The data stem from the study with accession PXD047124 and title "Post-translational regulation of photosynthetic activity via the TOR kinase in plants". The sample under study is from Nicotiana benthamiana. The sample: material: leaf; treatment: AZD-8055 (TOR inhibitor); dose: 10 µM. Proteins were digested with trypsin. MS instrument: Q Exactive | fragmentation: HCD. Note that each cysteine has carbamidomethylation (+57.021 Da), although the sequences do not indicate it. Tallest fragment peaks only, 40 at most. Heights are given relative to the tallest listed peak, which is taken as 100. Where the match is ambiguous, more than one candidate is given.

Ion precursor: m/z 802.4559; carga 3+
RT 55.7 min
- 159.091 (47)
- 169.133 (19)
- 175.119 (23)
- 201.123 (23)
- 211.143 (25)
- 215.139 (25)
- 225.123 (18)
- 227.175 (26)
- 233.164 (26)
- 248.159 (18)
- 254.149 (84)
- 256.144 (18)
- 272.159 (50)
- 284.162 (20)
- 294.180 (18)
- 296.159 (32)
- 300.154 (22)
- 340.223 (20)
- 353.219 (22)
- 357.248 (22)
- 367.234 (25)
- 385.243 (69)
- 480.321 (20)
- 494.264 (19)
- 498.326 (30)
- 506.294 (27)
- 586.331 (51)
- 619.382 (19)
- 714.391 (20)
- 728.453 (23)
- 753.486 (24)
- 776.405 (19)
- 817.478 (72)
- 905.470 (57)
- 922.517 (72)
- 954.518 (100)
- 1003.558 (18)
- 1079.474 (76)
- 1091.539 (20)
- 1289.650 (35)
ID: ASLLLPPTPILGGGDWPLLM(+15.99)VTK
Confidence in the match: probable
Elemental formula: C113H185N25O30S
Calculated monoisotopic mass: 2404.3440 Da
Error: +0.8 ppm
Intensity explained: 62%
Cleavages seen: 8 of 22
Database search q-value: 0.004
Order not fixed by the main ion series: A1-L3, P6-L11, G12-D15, P17-L19, M20-V21, T22-K23
Annotated peaks:
- 248.159: y2
- 494.264: y4
- 817.478: y7
- 1003.558: y8
- 1289.650: y12
- 954.518: y18++
- 272.159: b3
- 385.243: b4
- 498.326: b5
- 753.486: y7-CH4SO
- 922.517: y18-CH4SO++
- 254.149: b3-H2O
- 367.234: b4-H2O
- 357.248: a4
- 201.123: int(SL)
- 211.143: int(LP)
- 227.175: int(LL)
- 296.159: int(PPT)
- 506.294: int(PPTPI)
- 619.382: int(PPTPIL)
- 159.091: W immonium